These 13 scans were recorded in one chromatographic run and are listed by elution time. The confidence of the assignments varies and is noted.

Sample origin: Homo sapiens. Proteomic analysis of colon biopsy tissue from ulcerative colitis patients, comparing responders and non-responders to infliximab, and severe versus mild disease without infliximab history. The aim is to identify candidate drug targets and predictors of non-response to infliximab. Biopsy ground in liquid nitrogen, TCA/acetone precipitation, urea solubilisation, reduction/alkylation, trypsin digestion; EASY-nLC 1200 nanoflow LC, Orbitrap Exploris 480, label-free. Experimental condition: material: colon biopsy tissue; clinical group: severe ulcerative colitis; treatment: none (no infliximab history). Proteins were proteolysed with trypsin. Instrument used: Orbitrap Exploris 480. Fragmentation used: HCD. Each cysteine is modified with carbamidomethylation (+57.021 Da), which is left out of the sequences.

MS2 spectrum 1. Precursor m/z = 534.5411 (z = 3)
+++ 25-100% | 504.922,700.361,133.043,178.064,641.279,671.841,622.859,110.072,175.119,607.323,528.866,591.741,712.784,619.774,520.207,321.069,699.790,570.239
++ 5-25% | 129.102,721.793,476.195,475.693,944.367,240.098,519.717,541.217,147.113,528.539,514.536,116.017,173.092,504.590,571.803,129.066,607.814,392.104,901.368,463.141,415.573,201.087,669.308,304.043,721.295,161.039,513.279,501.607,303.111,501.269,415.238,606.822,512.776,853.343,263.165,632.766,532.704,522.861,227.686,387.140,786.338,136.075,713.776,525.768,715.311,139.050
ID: CCVTHDCCYK(+43.01)R (medium)
Measured neutral mass: 1600.601 Da
Interpreted peaks: 175.119 is y(1), 669.308 is y(4), 944.367 is y(6), 541.217 is y(7)²⁺, 591.741 is y(8)²⁺, 641.279 is y(9)²⁺, 721.295 is y(10)²⁺, 321.069 is b(2), 387.140 is b(6)²⁺, 532.704 is y(7)-NH3²⁺, 632.766 is y(9)-NH3²⁺, 712.784 is y(10)-NH3²⁺, 133.043 is a(1), 528.539 is precursor-H2O³⁺, 528.866 is precursor-NH3³⁺, 110.072 is imm. H, 136.075 is imm. Y, 721.793 is y(10)²⁺ 13C

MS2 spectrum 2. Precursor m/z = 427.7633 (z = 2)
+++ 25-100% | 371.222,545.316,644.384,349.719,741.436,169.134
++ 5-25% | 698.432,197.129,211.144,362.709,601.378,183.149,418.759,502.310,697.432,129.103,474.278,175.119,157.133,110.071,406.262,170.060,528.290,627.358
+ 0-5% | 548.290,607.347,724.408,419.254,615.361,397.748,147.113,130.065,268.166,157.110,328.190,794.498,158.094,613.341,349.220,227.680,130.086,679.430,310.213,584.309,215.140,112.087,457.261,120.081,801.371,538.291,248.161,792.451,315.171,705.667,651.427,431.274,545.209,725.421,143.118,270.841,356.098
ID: IPVAQK(+43.01)R (fairly high)
Bonds covered: 5 of 6; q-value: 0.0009; Species: Homo sapiens; Measured neutral mass: 853.512 Da
Interpreted peaks: 175.119 is y(1), 474.278 is y(3), 545.316 is y(4), 644.384 is y(5), 741.436 is y(6), 371.222 is y(6)²⁺, 211.144 is b(2), 310.213 is b(3), 157.110 is y(1)-H2O, 158.094 is y(1)-NH3, 528.290 is y(4)-NH3, 627.358 is y(5)-NH3, 724.408 is y(6)-NH3, 362.709 is y(6)-NH3²⁺, 183.149 is a(2), 418.759 is precursor-H2O²⁺, 419.254 is precursor-NH3²⁺, 169.134 is int PV-CO, 197.129 is int PV, 268.166 is int PVA, 112.087 is imm. R-NH3

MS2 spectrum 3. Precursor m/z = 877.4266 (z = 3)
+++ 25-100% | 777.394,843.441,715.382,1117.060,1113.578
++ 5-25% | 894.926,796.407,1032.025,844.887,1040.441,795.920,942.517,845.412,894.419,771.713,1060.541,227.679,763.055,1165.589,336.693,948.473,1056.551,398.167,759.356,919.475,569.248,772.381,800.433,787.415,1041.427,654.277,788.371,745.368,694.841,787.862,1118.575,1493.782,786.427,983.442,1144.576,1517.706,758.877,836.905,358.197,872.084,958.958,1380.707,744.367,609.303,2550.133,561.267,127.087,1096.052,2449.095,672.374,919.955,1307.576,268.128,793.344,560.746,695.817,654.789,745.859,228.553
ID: no reliable match
Measured neutral mass: 2629.258 Da

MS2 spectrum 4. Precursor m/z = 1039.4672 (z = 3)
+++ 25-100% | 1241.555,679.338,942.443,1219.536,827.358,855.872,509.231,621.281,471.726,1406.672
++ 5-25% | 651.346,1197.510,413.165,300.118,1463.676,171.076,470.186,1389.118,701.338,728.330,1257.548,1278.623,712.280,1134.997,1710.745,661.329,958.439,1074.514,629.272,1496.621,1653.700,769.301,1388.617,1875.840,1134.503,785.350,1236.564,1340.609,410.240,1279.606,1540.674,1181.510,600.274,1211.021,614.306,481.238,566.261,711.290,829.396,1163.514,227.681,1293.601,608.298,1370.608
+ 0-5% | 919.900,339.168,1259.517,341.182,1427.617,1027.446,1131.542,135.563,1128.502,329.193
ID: GLP(+15.99)GPP(+15.99)GAP(+15.99)GPQGFQGP(+15.99)P(+15.99)GEP(+15.99)GEP(+15.99)GASGPMGPR (medium)
Measured neutral mass: 3115.380 Da
Interpreted peaks: 329.193 is y(3), 614.306 is y(6), 701.338 is y(7), 829.396 is y(9), 942.443 is y(10), 471.726 is y(10)²⁺, 1128.502 is y(12), 1241.555 is y(13), 621.281 is y(13)²⁺, 1370.608 is y(14), 1427.617 is y(15), 1540.674 is y(16), 1653.700 is y(17), 827.358 is y(17)²⁺, 1710.745 is y(18), 855.872 is y(18)²⁺, 919.900 is y(19)²⁺, 1134.503 is y(23)²⁺, 1219.536 is y(25)²⁺, 1388.617 is y(29)²⁺, 341.182 is b(4), 608.298 is b(7), 679.338 is b(8), 1074.514 is b(12), 1131.542 is b(13), 1278.623 is b(14), 1406.672 is b(15), 1463.676 is b(16), 1875.840 is b(20), 1211.021 is y(25)-NH3²⁺, 661.329 is b(8)-H2O, 651.346 is a(8), 171.076 is int P(+15.99)G, 300.118 is int P(+15.99)GE, 339.168 is int PP(+15.99)GA, 413.165 is int P(+15.99)P(+15.99)GE, 470.186 is int P(+15.99)GEP(+15.99)G, 509.231 is int P(+15.99)GPP(+15.99)GA, 600.274 is int P(+15.99)GPQGF, 1134.997 is y(23)²⁺ 13C, 1389.118 is y(29)²⁺ 13C

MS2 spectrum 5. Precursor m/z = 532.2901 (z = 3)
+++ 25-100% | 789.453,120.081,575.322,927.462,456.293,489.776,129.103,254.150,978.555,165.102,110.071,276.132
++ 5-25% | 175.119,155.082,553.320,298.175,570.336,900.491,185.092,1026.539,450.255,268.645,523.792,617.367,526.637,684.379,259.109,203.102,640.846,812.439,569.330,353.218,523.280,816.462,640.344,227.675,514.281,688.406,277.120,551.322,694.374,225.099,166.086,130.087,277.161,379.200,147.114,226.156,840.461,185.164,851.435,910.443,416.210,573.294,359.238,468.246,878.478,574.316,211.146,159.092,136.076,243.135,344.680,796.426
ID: TTLPGVVN(+0.98)GANNPAIR (high)
Bonds covered: 10 of 15; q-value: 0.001; Species: Homo sapiens; Measured neutral mass: 1593.848 Da
Interpreted peaks: 175.119 is y(1), 359.238 is y(3), 456.293 is y(4), 570.336 is y(5), 684.379 is y(6), 812.439 is y(8), 927.462 is y(9), 1026.539 is y(10), 640.344 is y(13)²⁺, 203.102 is b(2), 569.330 is b(6), 277.161 is y(5)-NH3²⁺, 910.443 is y(9)-NH3, 185.092 is b(2)-H2O, 298.175 is b(3)-H2O, 551.322 is b(6)-H2O, 254.150 is int PGV, 353.218 is int PGVV, 468.246 is int PGVVN(+0.98), 640.846 is y(13)²⁺ 13C

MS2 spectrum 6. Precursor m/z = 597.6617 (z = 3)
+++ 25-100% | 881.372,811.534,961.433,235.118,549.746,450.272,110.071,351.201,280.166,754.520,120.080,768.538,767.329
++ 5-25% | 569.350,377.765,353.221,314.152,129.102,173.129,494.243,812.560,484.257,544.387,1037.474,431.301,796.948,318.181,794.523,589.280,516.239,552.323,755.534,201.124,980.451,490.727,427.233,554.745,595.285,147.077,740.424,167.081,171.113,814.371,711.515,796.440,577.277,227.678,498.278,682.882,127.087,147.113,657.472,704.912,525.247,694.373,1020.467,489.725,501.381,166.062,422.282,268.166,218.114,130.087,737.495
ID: HNELTGDNVGPLILK(+43.01)K (fairly high)
Bonds covered: 10 of 15; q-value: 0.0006; Species: Homo sapiens; Measured neutral mass: 1789.963 Da
Interpreted peaks: 147.113 is y(1), 431.301 is y(3), 544.387 is y(4), 657.472 is y(5), 754.520 is y(6), 377.765 is y(6)²⁺, 811.534 is y(7), 494.243 is b(4), 595.285 is b(5), 767.329 is b(7), 881.372 is b(8), 980.451 is b(9), 490.727 is b(9)²⁺, 1037.474 is b(10), 129.102 is y(1)-H2O, 130.087 is y(1)-NH3, 737.495 is y(6)-NH3, 794.523 is y(7)-NH3, 577.277 is b(5)-H2O, 268.166 is int GPL, 110.071 is imm. H

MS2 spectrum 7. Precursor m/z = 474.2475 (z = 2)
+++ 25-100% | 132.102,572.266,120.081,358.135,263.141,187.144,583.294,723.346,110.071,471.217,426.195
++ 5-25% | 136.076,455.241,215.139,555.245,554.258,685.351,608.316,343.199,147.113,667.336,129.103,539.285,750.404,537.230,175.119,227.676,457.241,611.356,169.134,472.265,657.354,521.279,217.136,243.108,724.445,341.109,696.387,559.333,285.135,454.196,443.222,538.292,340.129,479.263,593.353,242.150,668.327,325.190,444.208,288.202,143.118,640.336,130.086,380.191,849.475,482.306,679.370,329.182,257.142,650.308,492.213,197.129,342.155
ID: TIQNDIML (high)
Bonds covered: 6 of 7; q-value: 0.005; Species: Homo sapiens; Measured neutral mass: 946.480 Da
Interpreted peaks: 132.102 is y(1), 263.141 is y(2), 215.139 is b(2), 343.199 is b(3), 457.241 is b(4), 572.266 is b(5), 685.351 is b(6), 197.129 is b(2)-H2O, 325.190 is b(3)-H2O, 554.258 is b(5)-H2O, 555.245 is b(5)-NH3, 667.336 is b(6)-H2O, 668.327 is b(6)-NH3, 187.144 is a(2), 657.354 is a(6), 358.135 is int QND, 471.217 is int IQND

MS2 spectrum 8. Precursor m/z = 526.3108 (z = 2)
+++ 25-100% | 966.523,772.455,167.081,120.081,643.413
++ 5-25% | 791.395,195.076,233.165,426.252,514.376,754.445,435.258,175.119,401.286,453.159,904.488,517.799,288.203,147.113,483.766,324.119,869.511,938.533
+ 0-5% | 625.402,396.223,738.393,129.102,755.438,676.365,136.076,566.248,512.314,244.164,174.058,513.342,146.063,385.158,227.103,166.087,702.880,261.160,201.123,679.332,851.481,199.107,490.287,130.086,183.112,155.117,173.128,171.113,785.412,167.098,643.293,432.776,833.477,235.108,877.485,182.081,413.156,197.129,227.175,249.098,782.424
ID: LS(-18.01)PEELLLR (fairly high)
Bonds covered: 8 of 8; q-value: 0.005; Measured neutral mass: 1050.607 Da
Interpreted peaks: 175.119 is y(1), 288.203 is y(2), 401.286 is y(3), 514.376 is y(4), 643.413 is y(5), 772.455 is y(6), 869.511 is y(7), 435.258 is y(7)²⁺, 938.533 is y(8), 183.112 is b(2), 625.402 is y(5)-H2O, 754.445 is y(6)-H2O, 426.252 is y(7)-H2O²⁺, 155.117 is a(2), 517.799 is precursor-NH3²⁺

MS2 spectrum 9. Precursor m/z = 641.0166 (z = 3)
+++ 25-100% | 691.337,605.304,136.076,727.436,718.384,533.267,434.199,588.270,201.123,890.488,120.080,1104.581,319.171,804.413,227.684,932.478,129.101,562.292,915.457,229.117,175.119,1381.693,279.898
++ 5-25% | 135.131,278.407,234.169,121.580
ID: VKDLATVYVDVLK(+43.01)DSGR (fairly high)
Bonds covered: 9 of 16; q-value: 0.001; Species: Homo sapiens; Measured neutral mass: 1920.028 Da
Interpreted peaks: 175.119 is y(1), 319.171 is y(3), 434.199 is y(4), 605.304 is y(5), 718.384 is y(6), 932.478 is y(8), 727.436 is b(7), 890.488 is b(8), 1104.581 is b(10), 588.270 is y(5)-NH3, 915.457 is y(8)-NH3, 201.123 is int TV, 229.117 is int DL, 136.076 is imm. Y

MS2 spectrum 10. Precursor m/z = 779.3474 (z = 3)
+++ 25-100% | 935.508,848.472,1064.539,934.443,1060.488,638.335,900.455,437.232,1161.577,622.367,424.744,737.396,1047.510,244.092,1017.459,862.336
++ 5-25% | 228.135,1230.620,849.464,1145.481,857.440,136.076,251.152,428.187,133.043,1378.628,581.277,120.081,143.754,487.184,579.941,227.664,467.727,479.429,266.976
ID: NEDQFGNGPFGLCYDYK(+43.01)IR (low)
Measured neutral mass: 2335.020 Da
Interpreted peaks: 622.367 is y(4), 737.396 is y(5), 900.455 is y(6), 1060.488 is y(7), 244.092 is b(2), 487.184 is b(4), 862.336 is b(8), 1145.481 is b(11)-H2O, 120.081 is imm. F, 133.043 is imm. C(cam), 136.076 is imm. Y

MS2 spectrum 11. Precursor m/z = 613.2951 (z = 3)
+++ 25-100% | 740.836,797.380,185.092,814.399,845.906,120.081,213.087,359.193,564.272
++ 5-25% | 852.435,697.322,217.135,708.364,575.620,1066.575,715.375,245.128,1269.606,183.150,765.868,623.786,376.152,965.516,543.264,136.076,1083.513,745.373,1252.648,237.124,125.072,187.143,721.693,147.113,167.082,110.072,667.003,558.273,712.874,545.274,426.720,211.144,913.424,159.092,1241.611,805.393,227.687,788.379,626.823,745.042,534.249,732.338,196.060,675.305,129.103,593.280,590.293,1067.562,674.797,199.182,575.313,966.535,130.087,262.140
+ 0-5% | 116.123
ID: FPLSFASAEYQEALSR + a sodium ion in place of a proton (+21.982 Da) (site open) (very low)
Measured neutral mass: 1836.863 Da
Interpreted peaks: 575.313 is y(5), 623.786 is y(11)²⁺, 697.322 is y(12)²⁺, 740.836 is y(13)²⁺, 797.380 is y(14)²⁺, 845.906 is y(15)²⁺, 564.272 is y(15)³⁺, 245.128 is b(2), 788.379 is y(14)-H2O²⁺, 217.135 is a(2), 120.081 is imm. F, 136.076 is imm. Y

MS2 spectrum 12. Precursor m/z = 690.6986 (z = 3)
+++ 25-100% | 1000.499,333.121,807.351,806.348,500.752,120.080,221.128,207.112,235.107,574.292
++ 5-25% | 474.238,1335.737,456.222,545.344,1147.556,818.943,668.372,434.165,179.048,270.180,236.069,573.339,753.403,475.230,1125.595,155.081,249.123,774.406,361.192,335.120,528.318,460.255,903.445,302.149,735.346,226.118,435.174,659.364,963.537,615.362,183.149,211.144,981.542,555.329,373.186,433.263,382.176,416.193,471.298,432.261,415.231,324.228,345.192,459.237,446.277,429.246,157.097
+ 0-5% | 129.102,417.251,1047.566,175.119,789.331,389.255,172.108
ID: TFGGAPGFPLGSPLS(-18.01)SPVFPR (very low); or TFGGAPGFPLGSPLSS(-18.01)PVFPR (very low)
Measured neutral mass: 2069.074 Da
Interpreted peaks, taking the likeliest candidate: 175.119 is y(1), 615.362 is y(5), 981.542 is y(9), 1125.595 is y(11), 1335.737 is y(13), 668.372 is y(13)²⁺, 818.943 is y(16)²⁺, 249.123 is b(2), 735.346 is b(8), 753.403 is y(7)-H2O, 963.537 is y(9)-H2O, 659.364 is y(13)-H2O²⁺, 416.193 is b(5)-H2O, 221.128 is a(2), 226.118 is int GAP, 302.149 is int PGF, 373.186 is int APGF, 415.231 is int GFPL, 120.080 is imm. F

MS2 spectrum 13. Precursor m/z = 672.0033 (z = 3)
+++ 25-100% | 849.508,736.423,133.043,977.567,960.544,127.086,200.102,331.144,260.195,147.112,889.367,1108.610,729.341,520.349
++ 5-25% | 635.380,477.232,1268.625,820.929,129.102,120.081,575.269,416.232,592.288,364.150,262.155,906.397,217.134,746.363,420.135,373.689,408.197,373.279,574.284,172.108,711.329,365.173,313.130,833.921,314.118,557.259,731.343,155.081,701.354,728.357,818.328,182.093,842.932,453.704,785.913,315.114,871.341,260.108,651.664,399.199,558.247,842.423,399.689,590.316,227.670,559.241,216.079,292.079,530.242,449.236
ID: QAMPFK(+43.01)CMQLTDFILK (fairly high)
Bonds covered: 13 of 15; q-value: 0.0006; Species: Homo sapiens; Measured neutral mass: 2012.988 Da
Interpreted peaks: 147.112 is y(1), 260.195 is y(2), 373.279 is y(3), 520.349 is y(4), 635.380 is y(5), 736.423 is y(6), 849.508 is y(7), 977.567 is y(8), 1108.610 is y(9), 1268.625 is y(10), 842.423 is y(13)²⁺, 200.102 is b(2), 331.144 is b(3), 575.269 is b(5), 746.363 is b(6), 373.689 is b(6)²⁺, 906.397 is b(7), 453.704 is b(7)²⁺, 129.102 is y(1)-H2O, 960.544 is y(8)-NH3, 833.921 is y(13)-NH3²⁺, 182.093 is b(2)-H2O, 313.130 is b(3)-H2O, 314.118 is b(3)-NH3, 557.259 is b(5)-H2O, 558.247 is b(5)-NH3, 728.357 is b(6)-H2O, 729.341 is b(6)-NH3, 365.173 is b(6)-NH3²⁺, 889.367 is b(7)-NH3, 172.108 is a(2), 260.108 is int MQ, 292.079 is int CM, 364.150 is int TDF, 416.232 is int PFK(+43.01), 420.135 is int CMQ, 477.232 is int LTDF, 120.081 is imm. F, 133.043 is imm. C(cam), 842.932 is y(13)²⁺ 13C